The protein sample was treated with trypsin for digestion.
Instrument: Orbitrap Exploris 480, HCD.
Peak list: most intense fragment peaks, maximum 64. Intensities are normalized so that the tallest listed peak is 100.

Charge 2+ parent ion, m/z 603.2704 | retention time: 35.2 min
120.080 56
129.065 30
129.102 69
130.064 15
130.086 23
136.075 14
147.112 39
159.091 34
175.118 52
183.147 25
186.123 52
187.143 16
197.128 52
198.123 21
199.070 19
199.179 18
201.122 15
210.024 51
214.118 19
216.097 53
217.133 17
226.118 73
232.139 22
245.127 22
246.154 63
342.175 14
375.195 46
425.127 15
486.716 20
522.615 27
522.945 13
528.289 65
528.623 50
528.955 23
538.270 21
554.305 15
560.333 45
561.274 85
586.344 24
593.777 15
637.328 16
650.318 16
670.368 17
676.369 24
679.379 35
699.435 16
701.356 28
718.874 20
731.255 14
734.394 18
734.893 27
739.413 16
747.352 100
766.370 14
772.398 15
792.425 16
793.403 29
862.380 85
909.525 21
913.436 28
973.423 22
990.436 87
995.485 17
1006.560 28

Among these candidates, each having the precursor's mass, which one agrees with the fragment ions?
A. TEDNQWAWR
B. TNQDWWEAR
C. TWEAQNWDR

Answer B: TNQDWWEAR.

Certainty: 99%
What each peak is:
m/z 159.091: W immonium
m/z 175.118: y_1
m/z 199.070: b_2-NH3
m/z 216.097: b_2
m/z 246.154: y_2
m/z 375.195: y_3
m/z 486.716: y_7-H2O++
m/z 561.274: y_4
m/z 747.352: y_5
m/z 862.380: y_6
m/z 990.436: y_7